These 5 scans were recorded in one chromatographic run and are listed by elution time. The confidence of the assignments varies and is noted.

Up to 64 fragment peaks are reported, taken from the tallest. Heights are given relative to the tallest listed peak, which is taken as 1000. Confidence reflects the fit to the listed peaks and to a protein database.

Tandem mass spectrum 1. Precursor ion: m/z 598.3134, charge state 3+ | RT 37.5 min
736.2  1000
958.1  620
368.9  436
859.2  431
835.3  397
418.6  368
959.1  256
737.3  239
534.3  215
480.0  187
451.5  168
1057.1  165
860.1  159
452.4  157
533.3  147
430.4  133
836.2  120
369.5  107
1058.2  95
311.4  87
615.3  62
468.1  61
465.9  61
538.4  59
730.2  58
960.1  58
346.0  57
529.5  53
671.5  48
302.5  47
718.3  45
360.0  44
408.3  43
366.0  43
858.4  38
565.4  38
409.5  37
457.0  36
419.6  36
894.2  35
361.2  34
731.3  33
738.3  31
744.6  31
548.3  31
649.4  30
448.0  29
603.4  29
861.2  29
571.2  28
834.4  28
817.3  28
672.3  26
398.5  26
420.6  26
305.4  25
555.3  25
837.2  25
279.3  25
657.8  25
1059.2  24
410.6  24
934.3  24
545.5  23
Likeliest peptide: [+304.2054]-M[+15.9949]YDEVVDT[-18.0106]SK[+304.2054] (confidence 0.85); or something else (confidence 0.15)
Theoretical neutral mass: 1791.9174 Da
Backbone bonds with an ion: 6 of 9
Precursor neutral mass: 1791.918 Da
What each peak is: 311.4 = y3++, 368.9 = y4++, 418.6 = y5++, 430.4 = b4++, 480.0 = b5++, 615.3 = b2, 718.3 = y4-H2O, 730.2 = b3, 731.3 = b3 isotope, 736.2 = y4, 737.3 = y4 isotope, 835.3 = y5, 836.2 = y5 isotope, 859.2 = b4, 860.1 = b4 isotope, 958.1 = b5, 959.1 = b5 isotope

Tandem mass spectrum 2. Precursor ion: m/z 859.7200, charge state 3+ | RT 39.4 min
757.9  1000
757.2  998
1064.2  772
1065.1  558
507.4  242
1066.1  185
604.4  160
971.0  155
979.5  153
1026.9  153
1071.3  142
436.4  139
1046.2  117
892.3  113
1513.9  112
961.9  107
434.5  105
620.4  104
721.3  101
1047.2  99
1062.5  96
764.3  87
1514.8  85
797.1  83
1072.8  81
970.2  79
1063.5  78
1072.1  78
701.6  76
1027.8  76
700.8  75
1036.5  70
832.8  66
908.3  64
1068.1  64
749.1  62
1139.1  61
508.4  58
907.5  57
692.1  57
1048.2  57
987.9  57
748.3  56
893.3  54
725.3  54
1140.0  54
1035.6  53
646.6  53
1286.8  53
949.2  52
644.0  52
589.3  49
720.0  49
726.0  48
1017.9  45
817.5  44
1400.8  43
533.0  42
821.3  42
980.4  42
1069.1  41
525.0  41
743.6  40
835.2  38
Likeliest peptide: [+304.2054]-EGIC[+57.0215]GSC[+57.0215]AM[+15.9949]NIN[+0.9840]GGNTLAC[+57.0215]TR (confidence 0.90)
Theoretical neutral mass: 2576.1394 Da
Backbone bonds with an ion: 14 of 20
Precursor neutral mass: 2576.138 Da
What each peak is: 434.5 = b1, 436.4 = y3, 507.4 = y4, 508.4 = y4 isotope, 533.0 = y10++, 589.3 = y11++, 604.4 = b3, 620.4 = y5, 646.6 = y12++, 700.8 = b10++, 720.0 = y13++, 721.3 = y6, 757.2 = b11++, 764.3 = b4, 817.5 = y7-H2O, 821.3 = b5, 892.3 = y8, 893.3 = y8 isotope, 907.5 = y17++, 908.3 = b6, 979.5 = b16++, 1026.9 = b17-H2O++, 1062.5 = b18-H2O++, 1072.8 = y20++, 1400.8 = b10, 1513.9 = b11, 1514.8 = b11 isotope

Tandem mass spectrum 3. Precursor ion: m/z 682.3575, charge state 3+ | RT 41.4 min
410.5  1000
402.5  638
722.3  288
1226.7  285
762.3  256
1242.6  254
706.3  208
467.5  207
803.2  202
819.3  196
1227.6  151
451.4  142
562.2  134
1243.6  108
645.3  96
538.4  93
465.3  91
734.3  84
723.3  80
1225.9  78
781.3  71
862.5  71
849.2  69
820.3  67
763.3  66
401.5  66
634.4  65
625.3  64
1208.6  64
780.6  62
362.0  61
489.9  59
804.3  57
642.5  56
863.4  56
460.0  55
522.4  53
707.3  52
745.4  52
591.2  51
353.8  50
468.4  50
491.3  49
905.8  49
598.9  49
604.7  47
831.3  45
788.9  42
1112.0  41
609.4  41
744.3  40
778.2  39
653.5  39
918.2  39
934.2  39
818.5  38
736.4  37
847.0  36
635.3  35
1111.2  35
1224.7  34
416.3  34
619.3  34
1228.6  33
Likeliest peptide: [+304.2054]-GEATVSFDDP[+15.9949]PSAK[+304.2054] (confidence 0.60); or [+304.2054]-GEATVSFDDPP[+15.9949]SAK[+304.2054] (confidence 0.10); or something else (confidence 0.30)
Same sequence; the site is what is uncertain.
Precursor neutral mass: 2044.051 Da
What each peak is, taking the likeliest candidate: 362.0 = b1, 410.5 = y5++, 451.4 = y1, 491.3 = b2, 522.4 = y2, 562.2 = b3, 598.9 = y8++, 609.4 = y3, 645.3 = b4-H2O, 706.3 = y4, 707.3 = y4 isotope, 744.3 = b5-H2O, 762.3 = b5 or b12++, 819.3 = y5, 820.3 = y5 isotope, 849.2 = b6, 1226.7 = b9, 1227.6 = b9 isotope

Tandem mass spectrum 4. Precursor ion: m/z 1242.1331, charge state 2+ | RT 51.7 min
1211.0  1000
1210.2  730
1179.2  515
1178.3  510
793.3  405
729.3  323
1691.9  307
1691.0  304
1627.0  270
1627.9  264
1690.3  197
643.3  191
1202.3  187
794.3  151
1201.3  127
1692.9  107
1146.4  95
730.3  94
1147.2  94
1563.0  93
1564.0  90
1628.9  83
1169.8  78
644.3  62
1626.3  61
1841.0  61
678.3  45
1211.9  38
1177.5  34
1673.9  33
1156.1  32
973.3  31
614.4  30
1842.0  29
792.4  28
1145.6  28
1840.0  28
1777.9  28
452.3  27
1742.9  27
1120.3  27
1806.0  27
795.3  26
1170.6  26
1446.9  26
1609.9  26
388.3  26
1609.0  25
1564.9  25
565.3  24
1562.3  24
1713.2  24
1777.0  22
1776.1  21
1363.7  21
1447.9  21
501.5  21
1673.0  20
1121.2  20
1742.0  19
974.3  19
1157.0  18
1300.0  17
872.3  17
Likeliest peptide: [+304.2054]-M[+15.9949]LLDPMGGIVM[+31.9898]TNDGNAILR (confidence 0.25); or [+304.2054]-M[+15.9949]LLDPM[+31.9898]GGIVMTNDGNAILR (confidence 0.15); or something else (confidence 0.60)
Same sequence; the site is what is uncertain.
Precursor neutral mass: 2482.252 Da
What each peak is, taking the likeliest candidate: 452.3 = b1, 565.3 = b2, 643.3 = y6, 644.3 = y6 isotope, 678.3 = b3, 793.3 = b4, 794.3 = b4 isotope, 973.3 = y9, 974.3 = y9 isotope, 1673.9 = y16-NH3, 1691.0 = y16, 1691.9 = y16 isotope, 1841.0 = b14, 1842.0 = b14 isotope

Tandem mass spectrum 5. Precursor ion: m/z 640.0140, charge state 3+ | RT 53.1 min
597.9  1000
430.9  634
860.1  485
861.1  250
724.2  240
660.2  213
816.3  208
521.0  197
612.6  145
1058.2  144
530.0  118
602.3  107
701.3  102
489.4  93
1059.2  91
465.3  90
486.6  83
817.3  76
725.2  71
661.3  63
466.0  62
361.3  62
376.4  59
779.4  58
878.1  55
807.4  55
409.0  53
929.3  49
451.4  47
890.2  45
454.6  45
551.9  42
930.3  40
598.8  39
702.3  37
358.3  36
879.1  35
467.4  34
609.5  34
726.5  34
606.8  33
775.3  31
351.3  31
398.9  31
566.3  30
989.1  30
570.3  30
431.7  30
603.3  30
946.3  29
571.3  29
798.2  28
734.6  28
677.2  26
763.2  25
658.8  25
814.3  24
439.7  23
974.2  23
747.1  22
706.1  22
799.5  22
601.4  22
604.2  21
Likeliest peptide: unidentified
Precursor neutral mass: 1917.020 Da

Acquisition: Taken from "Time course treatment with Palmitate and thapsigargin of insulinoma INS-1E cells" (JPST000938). The sample analysed here came from Rattus rattus. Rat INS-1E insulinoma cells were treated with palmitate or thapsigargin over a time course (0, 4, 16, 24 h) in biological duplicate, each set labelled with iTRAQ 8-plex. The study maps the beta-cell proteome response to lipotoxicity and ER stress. Sample details: material: INS-1E insulinoma cells; strain: INS-1E. Proteins were proteolysed with trypsin. MS2 spectra: CID, acquired on LTQ Orbitrap Velos. Fragments were measured at unit resolution, so match them within 0.5 m/z.